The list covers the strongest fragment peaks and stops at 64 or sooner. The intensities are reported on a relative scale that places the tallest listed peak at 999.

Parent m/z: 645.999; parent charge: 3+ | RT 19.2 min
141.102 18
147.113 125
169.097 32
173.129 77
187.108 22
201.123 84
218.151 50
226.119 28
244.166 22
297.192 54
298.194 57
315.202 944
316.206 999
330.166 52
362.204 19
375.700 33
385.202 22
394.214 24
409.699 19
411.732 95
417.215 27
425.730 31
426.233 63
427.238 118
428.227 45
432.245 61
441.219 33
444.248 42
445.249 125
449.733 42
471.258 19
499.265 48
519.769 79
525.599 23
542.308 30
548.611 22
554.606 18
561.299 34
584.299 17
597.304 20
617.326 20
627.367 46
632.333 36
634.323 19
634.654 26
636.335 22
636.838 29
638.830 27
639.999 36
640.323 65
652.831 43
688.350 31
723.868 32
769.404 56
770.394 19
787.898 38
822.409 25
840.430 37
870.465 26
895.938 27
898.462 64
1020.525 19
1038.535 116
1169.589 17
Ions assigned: 147.11 y1 +K; 362.20 y3 +SQ; 561.30 y5 +AQ; 632.33 y6 +A; 769.40 y7 +H; 385.20 y7 2+; 840.43 y8 +A; 1038.54 y10 +PT; 519.77 y10 2+; 1169.59 y11 +M; 542.31 b5; 898.46 b8 +PQM; 449.73 b8 2+; 584.30 b11 2+ +PTA; 652.83 b12 2+ +H; 688.35 b13 2+ +A; 723.87 b14 2+ +A; 787.90 b15 2+ +Q; 1020.53 y10-H2O; 375.70 b7-NH3 2+; 441.22 b8-NH3 2+; 870.47 a8; 640.00 p-H2O 3+; 640.32 p-NH3 3+
Rank 1: GAREKPQMPTAHAAQSQK - very strong, 99%
Modified residues: none; Share of listed intensity explained: 23%; Cleavages seen: 10 of 17; Source protein: Ubiquitin-associated protein 2 (Ubap2, Q91VX2); Protein positions: 12-29

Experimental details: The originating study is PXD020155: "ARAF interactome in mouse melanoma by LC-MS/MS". Species sampled: Mus musculus. Conditions of this sample: strain: NRAS-mutated mouse melanoma cells; material: cultured melanoma cells; medium: HAM F-12 with 10% fetal bovine serum; extract: anti-ARAF immunoprecipitation, on-bead tryptic digest. The peptides result from digestion with trypsin. The instrument in this experiment was Q Exactive HF-X; ions were fragmented by HCD.